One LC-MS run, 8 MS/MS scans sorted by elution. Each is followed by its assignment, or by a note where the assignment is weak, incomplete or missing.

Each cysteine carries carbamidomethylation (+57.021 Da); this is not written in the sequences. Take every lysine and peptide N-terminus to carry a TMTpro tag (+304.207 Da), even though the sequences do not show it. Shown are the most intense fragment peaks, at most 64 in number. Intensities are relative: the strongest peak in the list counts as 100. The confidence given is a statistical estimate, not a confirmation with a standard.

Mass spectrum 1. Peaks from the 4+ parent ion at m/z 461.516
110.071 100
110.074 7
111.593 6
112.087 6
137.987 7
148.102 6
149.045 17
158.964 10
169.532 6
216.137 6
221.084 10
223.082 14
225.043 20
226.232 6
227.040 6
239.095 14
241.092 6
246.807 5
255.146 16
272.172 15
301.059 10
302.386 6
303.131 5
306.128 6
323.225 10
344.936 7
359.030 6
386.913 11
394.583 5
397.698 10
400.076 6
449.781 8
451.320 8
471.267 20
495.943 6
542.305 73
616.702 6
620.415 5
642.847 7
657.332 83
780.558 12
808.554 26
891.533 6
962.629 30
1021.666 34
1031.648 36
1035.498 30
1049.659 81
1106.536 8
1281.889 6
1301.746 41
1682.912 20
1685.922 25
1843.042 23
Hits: {"KAPGSHDAAQPR": 0.99}
Precursor neutral mass: 1842.035 Da
Assigned peaks: Imm-H 110.071 | Imm-R-17 112.087 | y2-17 255.146 | y2 272.172 | y7^2 397.698 | y4 471.267 | y5 542.305 | y6 657.332 | a2 780.558 | b2 808.554 | b4 962.629 | a5 1021.666 | b5-18 1031.648 | y10 1035.498 | b5 1049.659 | y11 1106.536 | b7 1301.746 | parent 1843.042

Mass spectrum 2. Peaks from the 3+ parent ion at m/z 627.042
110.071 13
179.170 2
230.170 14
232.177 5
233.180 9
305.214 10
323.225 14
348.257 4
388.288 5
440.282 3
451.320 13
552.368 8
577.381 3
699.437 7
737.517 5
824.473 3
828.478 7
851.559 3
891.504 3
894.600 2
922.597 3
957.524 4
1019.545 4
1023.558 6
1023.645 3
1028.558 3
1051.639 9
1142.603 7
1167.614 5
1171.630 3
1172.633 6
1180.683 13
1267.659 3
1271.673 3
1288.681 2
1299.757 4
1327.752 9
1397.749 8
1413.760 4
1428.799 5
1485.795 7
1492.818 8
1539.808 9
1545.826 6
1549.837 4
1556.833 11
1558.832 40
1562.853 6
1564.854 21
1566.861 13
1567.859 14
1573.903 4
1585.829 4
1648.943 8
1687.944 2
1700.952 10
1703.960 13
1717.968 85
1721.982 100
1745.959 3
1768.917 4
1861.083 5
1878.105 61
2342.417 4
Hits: {"KNAEEFTK": 0.90}
Precursor neutral mass: 1878.104 Da
Assigned peaks: intact tag 305.214 | y1 451.320 | y2 552.368 | y3 699.437 | b1 737.517 | y4 828.478 | b2 851.559 | a3 894.600 | b3 922.597 | y5 957.524 | a4 1023.645 | y6 1028.558 | b4 1051.639 | y7 1142.603 | b5 1180.683 | a6 1299.757 | b6 1327.752 | b7 1428.799

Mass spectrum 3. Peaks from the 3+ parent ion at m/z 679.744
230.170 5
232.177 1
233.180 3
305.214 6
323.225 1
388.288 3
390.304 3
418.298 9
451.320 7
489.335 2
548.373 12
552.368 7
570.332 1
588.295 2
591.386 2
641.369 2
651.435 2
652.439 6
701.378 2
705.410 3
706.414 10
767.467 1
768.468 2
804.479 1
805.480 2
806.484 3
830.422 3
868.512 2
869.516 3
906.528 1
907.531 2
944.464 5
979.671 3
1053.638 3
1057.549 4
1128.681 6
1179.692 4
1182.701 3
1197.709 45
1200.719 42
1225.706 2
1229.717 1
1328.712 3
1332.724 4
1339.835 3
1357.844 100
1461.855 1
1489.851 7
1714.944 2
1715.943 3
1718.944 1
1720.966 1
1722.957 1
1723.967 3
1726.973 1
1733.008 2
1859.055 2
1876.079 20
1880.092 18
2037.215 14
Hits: {"N[Ammonia-loss]GELENIKPK": 0.35, "something unlisted": 0.65}
Precursor neutral mass: 2036.210 Da
Assigned peaks: intact tag 305.214 | y1 451.320 | y2 548.373 | b3 588.295 | b4 701.378 | b5 830.422 | b6 944.464 | b7 1057.549 | a8 1461.855 | b8 1489.851 | parent 2037.215

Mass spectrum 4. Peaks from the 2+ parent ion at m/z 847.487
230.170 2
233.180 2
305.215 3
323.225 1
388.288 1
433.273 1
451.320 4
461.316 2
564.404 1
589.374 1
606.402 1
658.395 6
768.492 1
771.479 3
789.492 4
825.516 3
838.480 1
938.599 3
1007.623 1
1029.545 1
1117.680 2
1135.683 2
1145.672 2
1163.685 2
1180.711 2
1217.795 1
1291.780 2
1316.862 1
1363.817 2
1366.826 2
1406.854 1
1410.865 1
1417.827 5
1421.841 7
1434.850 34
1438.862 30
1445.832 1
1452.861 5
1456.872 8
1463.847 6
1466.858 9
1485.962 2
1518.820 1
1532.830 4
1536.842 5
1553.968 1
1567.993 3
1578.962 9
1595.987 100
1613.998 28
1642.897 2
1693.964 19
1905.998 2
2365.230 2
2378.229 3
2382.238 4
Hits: {"RQS[Phospho]LGGFLK": 0.90}
Precursor neutral mass: 1692.959 Da
Assigned peaks: intact tag 305.215 | y1 451.320 | b1 461.316 | y2 564.404 | b2 589.374 | b3-98 658.395 | y4 768.492 | b4-98 771.479 | y5 825.516 | parent-18^2 838.480 | y6 938.599 | y7-98 1007.623 | y8-98 1135.683 | b8-98 1145.672 | parent 1693.964

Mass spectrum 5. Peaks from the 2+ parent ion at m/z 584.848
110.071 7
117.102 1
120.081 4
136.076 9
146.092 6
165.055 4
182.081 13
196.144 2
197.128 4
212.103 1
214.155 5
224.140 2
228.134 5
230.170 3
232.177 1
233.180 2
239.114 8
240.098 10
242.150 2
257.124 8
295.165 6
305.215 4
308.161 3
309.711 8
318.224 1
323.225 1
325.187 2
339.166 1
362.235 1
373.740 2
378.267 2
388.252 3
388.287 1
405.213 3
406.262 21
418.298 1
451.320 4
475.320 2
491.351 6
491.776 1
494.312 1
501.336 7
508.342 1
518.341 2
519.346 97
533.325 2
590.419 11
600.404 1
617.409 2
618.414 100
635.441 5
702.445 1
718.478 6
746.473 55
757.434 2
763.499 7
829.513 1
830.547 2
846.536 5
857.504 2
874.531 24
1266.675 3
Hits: {"TLVQQLY": 0.99}
Precursor neutral mass: 1167.681 Da
Assigned peaks: Imm-Y 136.076 | y1 182.081 | int QL-28 214.155 | int VQ 228.134 | int QL 242.150 | int QQ 257.124 | y2 295.165 | intact tag 305.215 | a1 378.267 | y3-18 405.213 | b1 406.262 | a2 491.351 | b2-18 501.336 | b2 519.346 | a3 590.419 | b3-18 600.404 | b3 618.414 | a4 718.478 | b4 746.473 | a5 846.536 | b5-17 857.504 | b5 874.531

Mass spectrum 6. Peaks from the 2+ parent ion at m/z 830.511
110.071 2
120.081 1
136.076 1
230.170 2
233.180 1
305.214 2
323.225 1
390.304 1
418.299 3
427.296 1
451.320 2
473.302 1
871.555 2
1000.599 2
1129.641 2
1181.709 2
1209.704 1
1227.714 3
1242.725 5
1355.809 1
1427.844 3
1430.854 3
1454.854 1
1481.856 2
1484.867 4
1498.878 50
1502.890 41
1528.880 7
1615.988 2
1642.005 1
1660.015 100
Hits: {"IIEETLALK with a sodium ion in place of a proton (+21.982 Da); the site is not settled": 0.40, "something unlisted": 0.60}
Precursor neutral mass: 1659.007 Da
Assigned peaks: intact tag 305.214 | a1 390.304 | b1 418.299 | y1 451.320 | y6 1000.599 | y7 1129.641 | a8 1181.709 | b8 1209.704 | y8 1242.725 | parent 1660.015

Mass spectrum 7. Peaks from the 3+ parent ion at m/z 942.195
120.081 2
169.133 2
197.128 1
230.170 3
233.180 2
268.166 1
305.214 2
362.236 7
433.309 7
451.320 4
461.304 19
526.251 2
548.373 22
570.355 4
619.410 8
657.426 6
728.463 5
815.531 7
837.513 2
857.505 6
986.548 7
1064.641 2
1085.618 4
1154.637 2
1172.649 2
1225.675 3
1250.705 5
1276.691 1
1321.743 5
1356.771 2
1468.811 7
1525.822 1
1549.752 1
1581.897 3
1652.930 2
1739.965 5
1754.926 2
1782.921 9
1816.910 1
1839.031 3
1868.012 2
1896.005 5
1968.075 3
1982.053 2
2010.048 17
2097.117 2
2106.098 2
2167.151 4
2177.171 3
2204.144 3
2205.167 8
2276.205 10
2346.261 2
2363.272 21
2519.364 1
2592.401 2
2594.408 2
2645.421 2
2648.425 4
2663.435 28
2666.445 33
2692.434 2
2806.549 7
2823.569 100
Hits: {"GVPVAEEVSALFAGELNPVAPK and a sodium ion in place of a proton (+21.982 Da), position not fixed by the fragments": 0.90}
Precursor neutral mass: 2823.563 Da
Assigned peaks: Imm-F 120.081 | int PVA 268.166 | intact tag 305.214 | b1 362.236 | a2 433.309 | y1 451.320 | b2 461.304 | int PVAEE 526.251 | y2 548.373 | y3 619.410 | b4 657.426 | b5 728.463 | y5 815.531 | b6 857.505 | b7 986.548 | b8 1085.618 | b9-18 1154.637 | b9 1172.649 | b10-18 1225.675 | y9 1250.705 | y10 1321.743 | b11 1356.771 | y11 1468.811 | y12 1581.897 | y13 1652.930 | y14 1739.965 | a15 1754.926 | b15 1782.921 | y15 1839.031 | a16 1868.012 | b16 1896.005 | y16 1968.075 | a17 1982.053 | b17 2010.048 | y17 2097.117 | y20-18 2346.261

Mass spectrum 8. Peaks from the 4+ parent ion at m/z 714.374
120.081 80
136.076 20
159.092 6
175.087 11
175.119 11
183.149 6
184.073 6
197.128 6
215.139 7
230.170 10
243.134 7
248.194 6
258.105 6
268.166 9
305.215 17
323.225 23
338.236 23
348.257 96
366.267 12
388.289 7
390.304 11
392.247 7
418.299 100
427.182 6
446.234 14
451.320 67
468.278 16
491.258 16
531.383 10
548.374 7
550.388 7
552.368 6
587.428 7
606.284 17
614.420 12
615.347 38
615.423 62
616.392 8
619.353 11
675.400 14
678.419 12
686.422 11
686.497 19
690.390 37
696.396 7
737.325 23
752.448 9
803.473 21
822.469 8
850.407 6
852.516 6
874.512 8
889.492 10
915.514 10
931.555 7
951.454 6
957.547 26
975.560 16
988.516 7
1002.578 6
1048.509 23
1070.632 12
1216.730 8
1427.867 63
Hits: {"WQALATLLEAFGNSPTIMN[Deamidated]GSATR": 0.99}
Precursor neutral mass: 2853.467 Da
Assigned peaks: Imm-F 120.081 | Imm-W 159.092 | y1 175.119 | intact tag 305.215 | y5 491.258 | y6 606.284 | b2 619.353 | b3 690.390 | y7 737.325 | b4 803.473 | y8 850.407 | b5 874.512 | y9 951.454 | b6-18 957.547 | b6 975.560 | y10 1048.509 | b7-18 1070.632

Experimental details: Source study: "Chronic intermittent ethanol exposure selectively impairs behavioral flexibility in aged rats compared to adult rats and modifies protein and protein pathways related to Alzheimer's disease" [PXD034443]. The sample was obtained from Rattus norvegicus. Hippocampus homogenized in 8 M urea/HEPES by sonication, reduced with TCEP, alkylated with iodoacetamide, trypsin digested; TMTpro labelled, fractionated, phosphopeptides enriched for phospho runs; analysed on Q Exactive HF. Sample details: material: hippocampus; time: aged (70 weeks old at start); tmt mix: ethanol gavage and water gavage rats; fraction: 7. The protease used was trypsin. Spectra were acquired on Q Exactive HF.